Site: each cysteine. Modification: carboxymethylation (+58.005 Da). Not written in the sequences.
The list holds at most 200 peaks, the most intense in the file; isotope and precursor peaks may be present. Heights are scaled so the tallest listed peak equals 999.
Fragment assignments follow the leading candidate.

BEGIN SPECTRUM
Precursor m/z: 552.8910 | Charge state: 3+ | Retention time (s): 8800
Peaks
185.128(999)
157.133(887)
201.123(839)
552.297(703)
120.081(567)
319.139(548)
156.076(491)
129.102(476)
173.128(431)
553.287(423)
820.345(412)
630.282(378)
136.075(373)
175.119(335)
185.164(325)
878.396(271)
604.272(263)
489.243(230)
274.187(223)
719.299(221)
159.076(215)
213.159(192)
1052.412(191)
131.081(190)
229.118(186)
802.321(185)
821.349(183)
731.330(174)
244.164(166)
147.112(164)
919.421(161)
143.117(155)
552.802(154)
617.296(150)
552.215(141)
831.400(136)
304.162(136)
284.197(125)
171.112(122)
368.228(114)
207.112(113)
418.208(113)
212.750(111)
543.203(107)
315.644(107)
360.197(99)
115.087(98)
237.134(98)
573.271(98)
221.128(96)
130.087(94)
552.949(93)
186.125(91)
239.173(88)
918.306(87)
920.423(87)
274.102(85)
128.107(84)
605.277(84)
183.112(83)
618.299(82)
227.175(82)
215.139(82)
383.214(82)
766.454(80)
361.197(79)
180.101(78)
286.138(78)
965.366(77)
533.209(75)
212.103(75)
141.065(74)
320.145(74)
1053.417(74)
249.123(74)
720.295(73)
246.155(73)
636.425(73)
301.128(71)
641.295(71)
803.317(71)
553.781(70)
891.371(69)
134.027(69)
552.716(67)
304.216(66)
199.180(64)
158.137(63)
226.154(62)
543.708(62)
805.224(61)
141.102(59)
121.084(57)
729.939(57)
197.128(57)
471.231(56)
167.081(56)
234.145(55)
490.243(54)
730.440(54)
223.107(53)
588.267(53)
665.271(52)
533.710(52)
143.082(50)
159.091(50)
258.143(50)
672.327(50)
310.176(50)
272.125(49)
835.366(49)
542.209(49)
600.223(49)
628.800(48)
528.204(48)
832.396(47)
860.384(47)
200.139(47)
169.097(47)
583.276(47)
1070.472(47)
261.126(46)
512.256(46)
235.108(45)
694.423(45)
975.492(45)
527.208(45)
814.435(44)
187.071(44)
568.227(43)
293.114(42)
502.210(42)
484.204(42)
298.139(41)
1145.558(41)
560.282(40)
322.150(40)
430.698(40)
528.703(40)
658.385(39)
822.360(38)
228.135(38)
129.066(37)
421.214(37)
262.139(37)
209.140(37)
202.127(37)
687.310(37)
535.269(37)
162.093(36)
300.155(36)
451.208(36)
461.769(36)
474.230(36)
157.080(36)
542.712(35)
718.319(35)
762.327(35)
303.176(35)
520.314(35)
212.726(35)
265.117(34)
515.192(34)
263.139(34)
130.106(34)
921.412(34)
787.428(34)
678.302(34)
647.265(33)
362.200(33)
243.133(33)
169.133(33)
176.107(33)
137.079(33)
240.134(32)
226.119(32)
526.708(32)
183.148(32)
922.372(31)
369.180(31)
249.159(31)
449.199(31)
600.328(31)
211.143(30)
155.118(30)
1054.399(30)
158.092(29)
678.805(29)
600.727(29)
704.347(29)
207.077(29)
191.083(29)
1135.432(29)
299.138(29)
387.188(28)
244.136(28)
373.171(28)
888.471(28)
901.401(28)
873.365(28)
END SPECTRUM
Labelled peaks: y1 +R 175.119, y2 +A 246.155, y3 +H 383.214, y4 +E 512.256, y5 +E 641.295, y6 +C 802.321, y7 +Y 965.366, y8 +S 1052.412, y8 2+ 526.708, y9 2+ +M(ox) 600.223, b2 +AS 159.076, y1-NH3 158.092, y9-CH4SO 2+ 568.227, b2-H2O 141.065, b3-H2O 212.103, a2 131.081, immonium Y 136.075, immonium Y 13C 137.079, y9 2+ 13C 600.727, y6 13C 803.317, y8 13C 1053.417
Peptide call: ASADLM(ox)SYCEEHAR, probability 90%
Monoisotopic mass: 1655.6556 Da
Matched intensity: 11%
Bonds covered: 10 of 13
Neutral mass: 1655.651 Da
Residues the ladder does not order: A1-S2, A3-L5

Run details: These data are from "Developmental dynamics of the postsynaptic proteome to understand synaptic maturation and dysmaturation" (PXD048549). Species listed for the study: Callithrix jacchus and Mus musculus. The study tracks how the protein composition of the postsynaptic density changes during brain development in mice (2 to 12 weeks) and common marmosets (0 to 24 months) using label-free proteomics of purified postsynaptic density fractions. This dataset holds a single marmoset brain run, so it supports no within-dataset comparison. Sample details: health: normal; time: adult; extract: postsynaptic density fraction. Digest: trypsin. Instrument = Q Exactive HF-X; fragmentation = HCD.